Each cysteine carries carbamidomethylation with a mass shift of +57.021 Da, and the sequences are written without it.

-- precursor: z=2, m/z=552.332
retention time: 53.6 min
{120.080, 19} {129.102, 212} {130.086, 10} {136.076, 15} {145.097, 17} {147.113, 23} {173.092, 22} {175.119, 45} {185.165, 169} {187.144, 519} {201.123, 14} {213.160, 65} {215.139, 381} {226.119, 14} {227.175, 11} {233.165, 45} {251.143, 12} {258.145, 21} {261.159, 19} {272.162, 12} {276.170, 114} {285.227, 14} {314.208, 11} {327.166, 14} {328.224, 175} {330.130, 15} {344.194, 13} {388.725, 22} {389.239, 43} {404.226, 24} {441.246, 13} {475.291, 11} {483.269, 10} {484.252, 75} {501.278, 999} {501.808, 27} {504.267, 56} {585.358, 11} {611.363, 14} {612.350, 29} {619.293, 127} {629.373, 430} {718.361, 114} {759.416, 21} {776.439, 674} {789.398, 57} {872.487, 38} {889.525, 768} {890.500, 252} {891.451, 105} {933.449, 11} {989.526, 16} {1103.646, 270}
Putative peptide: TILFKPGATR
Match probability: 99%
Could also be: n/a
PTMs: none
Molecular formula: C51H86N14O13
Monoisotopic mass: 1102.6499 Da
Intensity explained: 73%
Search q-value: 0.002
Stretches of unproven order: G7-A8
Fragment assignments: 120.080 (immonium F) | 145.097 (int(AT-CO)) | 173.092 (int(AT)) | 175.119 (y1) | 187.144 (a2) | 215.139 (b2) | 226.119 (int(PGA)) | 227.175 (int(IL)) | 233.165 (int(LF-CO)) | 251.143 (y5^2+) | 261.159 (int(LF)) | 276.170 (y2) | 327.166 (int(PGAT)) | 328.224 (b3) | 388.725 (y7^2+) | 404.226 (y4) | 475.291 (b4) | 483.269 (y5-H2O) | 484.252 (y5-NH3) | 501.278 (y5) | 501.808 (y9^2+) | 611.363 (y6-H2O) | 612.350 (y6-NH3) | 629.373 (y6) | 759.416 (y7-NH3) | 776.439 (y7) | 889.525 (y8)

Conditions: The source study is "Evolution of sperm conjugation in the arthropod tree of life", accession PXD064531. Recorded for this sample: organism: Lepyronia quadrangularis; material: spermatostyles (pooled from several males); extract: SDS-PAGE gel slice, in-gel tryptic digest; fraction: gel slice 3. The proteins underwent trypsin digestion. MS/MS acquired on Orbitrap Fusion Lumos.